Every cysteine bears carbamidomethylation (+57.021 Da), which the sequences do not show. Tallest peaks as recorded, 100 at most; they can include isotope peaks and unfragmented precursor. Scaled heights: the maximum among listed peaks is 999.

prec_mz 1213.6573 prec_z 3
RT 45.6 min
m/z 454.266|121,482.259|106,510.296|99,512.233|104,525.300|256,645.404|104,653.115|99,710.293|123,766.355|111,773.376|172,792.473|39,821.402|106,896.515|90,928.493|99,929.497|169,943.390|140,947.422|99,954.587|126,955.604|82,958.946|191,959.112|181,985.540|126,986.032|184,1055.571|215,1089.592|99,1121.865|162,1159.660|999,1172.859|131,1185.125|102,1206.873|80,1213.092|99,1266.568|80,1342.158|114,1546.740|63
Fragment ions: 1159.66 y11, 454.27 b5, 525.30 b6, 1089.59 b12, 482.26 int. PEALA, 512.23 int. PDDAL
Top hit: TPIAAAPVAPEALAADAPEVLPDDALPPPPQVQGALR [60%]

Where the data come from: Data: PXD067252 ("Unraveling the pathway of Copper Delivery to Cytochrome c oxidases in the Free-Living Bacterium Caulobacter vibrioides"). Species sampled: Caulobacter vibrioides NA1000. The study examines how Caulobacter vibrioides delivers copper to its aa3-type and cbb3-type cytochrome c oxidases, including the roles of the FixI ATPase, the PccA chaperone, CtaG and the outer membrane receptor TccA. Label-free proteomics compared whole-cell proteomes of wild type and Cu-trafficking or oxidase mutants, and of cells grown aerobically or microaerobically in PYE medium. Sample conditions: strain: NA1000; material: whole cells. The protein sample was treated with trypsin for digestion. MS used: timsTOF Pro.